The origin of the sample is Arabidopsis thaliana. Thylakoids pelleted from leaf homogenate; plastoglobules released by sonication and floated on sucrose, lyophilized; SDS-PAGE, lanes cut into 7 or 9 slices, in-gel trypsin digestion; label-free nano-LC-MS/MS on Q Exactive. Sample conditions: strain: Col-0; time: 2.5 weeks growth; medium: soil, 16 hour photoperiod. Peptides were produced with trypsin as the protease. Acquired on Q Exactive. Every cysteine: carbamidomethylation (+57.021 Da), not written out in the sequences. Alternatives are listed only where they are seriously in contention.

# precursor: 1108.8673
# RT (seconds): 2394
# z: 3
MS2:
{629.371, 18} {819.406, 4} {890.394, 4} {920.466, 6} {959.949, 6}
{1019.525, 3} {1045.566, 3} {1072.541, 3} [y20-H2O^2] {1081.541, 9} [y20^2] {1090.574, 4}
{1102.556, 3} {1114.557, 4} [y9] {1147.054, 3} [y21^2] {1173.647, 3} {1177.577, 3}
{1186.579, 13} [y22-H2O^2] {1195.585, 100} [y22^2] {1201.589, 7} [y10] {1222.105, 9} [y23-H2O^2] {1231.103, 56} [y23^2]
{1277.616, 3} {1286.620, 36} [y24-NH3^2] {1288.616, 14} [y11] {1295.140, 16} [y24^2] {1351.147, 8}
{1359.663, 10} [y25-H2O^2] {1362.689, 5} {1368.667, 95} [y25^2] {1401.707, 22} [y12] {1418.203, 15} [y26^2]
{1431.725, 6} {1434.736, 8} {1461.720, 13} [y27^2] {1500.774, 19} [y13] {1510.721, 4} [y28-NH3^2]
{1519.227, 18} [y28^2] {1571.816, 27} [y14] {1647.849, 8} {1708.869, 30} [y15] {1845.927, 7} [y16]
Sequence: GMVDSVFQAPMGTGTHHAVLSSYEYVSQGLR (near certain)
Theoretical neutral mass: 3323.5703 Da; Precursor mass error: +2.9 ppm; Backbone bonds with an ion: 17 of 30; Measured neutral mass: 3323.580 Da